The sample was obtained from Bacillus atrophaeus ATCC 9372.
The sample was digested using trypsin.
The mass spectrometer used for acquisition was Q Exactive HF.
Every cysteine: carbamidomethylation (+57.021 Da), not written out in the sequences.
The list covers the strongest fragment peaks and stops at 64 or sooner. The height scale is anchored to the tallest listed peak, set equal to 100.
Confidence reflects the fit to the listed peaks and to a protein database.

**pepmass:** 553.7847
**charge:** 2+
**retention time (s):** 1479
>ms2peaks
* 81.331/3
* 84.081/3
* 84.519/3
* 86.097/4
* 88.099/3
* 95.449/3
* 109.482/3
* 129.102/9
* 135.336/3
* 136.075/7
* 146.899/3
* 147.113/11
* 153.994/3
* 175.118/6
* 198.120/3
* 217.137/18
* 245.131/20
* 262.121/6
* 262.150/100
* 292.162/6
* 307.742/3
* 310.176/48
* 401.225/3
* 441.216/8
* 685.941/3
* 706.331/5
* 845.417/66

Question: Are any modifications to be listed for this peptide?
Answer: No, there is none to report.

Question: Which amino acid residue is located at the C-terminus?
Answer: Residue: arginine (R).

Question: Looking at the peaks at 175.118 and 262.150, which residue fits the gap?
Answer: They sit 87.032 apart, and that matches serine (S) (residue mass 87.032).

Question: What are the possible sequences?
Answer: {"MIREVTDSR": "very strong"}

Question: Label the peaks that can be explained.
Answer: 86.097 (immonium L/I), 175.118 (y(1)), 217.137 (a(2)), 245.131 (b(2)), 262.150 (y(2)), 706.331 (y(6)), 845.417 (b(7))